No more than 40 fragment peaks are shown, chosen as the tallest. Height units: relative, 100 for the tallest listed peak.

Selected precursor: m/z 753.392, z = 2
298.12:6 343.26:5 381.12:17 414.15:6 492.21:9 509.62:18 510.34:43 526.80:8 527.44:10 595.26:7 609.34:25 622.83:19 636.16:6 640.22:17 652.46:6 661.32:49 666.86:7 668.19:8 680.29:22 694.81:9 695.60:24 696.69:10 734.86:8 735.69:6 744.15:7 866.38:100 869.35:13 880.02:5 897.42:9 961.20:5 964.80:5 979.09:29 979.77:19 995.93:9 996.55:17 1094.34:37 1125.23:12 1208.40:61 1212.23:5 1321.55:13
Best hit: IALNDIDAAVESFK
Chance of being right: 0.99
Other possibilities: none
PTMs: none
Elemental formula: C67H108N16O23
Calculated monoisotopic mass: 1504.7773 Da
Intensity explained: 66%
Cleavages seen: 9 of 13
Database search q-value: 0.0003
Precursor neutral mass: 1504.769 Da
Residues the ladder does not order: I1-A2, D7-A8, S12-K14
Ions assigned:
298.12 6 b3
343.26 5 ?
381.12 17 y3
414.15 6 ?
492.21 9 y4-H2O
509.62 18 ?
510.34 43 y4
526.80 8 ?
527.44 10 b5
595.26 7 ?
609.34 25 y5
622.83 19 ?
636.16 6 ?
640.22 17 b6
652.46 6 y12-H2O++
661.32 49 y12++
666.86 7 ?
668.19 8 ?
680.29 22 y6
694.81 9 ?
695.60 24 ?
696.69 10 ?
734.86 8 ?
735.69 6 ?
744.15 7 ?
866.38 100 y8
869.35 13 a9
880.02 5 ?
897.42 9 b9
961.20 5 ?
964.80 5 ?
979.09 29 ?
979.77 19 ?
995.93 9 ?
996.55 17 b10
1094.34 37 y10
1125.23 12 ?
1208.40 61 y11
1212.23 5 ?
1321.55 13 y12

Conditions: The material is from Oryza sativa. Digestion enzyme: trypsin. The instrument in this experiment was LTQ Orbitrap. Fragment masses are of low resolution, good to about 0.5 m/z.